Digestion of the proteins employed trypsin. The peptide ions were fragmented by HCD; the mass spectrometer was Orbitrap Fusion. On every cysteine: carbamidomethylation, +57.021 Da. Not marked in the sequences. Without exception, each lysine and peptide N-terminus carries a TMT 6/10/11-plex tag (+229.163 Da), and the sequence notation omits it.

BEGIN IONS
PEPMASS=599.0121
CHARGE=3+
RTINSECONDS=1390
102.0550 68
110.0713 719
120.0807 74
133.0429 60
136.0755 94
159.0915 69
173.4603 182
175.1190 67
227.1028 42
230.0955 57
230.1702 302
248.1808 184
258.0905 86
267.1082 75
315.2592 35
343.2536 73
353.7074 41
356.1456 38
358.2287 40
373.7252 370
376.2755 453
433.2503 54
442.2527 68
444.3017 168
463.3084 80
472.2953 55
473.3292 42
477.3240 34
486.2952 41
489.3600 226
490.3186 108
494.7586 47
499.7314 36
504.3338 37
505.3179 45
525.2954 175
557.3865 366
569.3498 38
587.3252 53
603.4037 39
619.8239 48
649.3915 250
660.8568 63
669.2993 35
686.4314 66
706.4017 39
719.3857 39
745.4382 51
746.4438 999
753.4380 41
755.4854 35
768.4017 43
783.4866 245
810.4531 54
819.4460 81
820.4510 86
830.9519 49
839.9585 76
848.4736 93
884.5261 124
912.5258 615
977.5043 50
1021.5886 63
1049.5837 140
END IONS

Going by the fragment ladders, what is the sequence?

Precursor: m/z 599.0121; charge: 3+; neutral mass: 1794.014 Da.

y ions, from the C-terminus, starting at water plus a proton (19.018):
y1 376.2755: +357.2577 = K(+229.16)
y2 489.3600: +113.0845 = L/I
y3 649.3915: +160.0315 = C(+57.02)
y4 746.4438: +97.0523 = P
Going from the last y ion to the whole peptide (MH+): 1048.58 = a stretch of undetermined residues

Here is the b series, read from the N-terminus and starting from a proton (1.007):
b1 343.2536: +342.2463 = L/I with the terminal +229.16
b2 444.3017: +101.0481 = T
b3 557.3865: +113.0848 = L/I
b5 783.4866: +226.1001 = a gap (could be E + P, in either order)
b6 912.5258: +129.0392 = E
b7 1049.5837: +137.0579 = H

The steps fix LTL[gap 226.1001]EHPCLK, where a mass stands for residues that they leave open. Each L may be isoleucine.

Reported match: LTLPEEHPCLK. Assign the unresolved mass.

PE weighs 226.095, for the gap of 226.1001.
Its calculated mass is 1794.012 Da, and the precursor gives 1794.014.

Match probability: 99%
Identified fragments: 746.44 [y4] | 110.07 [imm H] | 912.53 [b6] | 376.28 [y1] | 373.73 [y4^2] | 557.39 [b3] | 230.17 [tag ion] | 649.39 [y3] | 783.49 [b5] | 489.36 [y2] | 525.30 [b7^2] | 444.30 [b2] | 1049.58 [b7] | 884.53 [a6] | 258.09 [internal PC] | 267.11 [internal EH] | 343.25 [b1] | 442.25 [y5^2] | 102.06 [imm E] | 1021.59 [a7] | 133.04 [imm C(cam)] | 230.10 [internal PC-28] | 619.82 [y8^2] | 227.10 [internal PE] | 356.15 [internal PEE] | 755.49 [a5] | 315.26 [a1]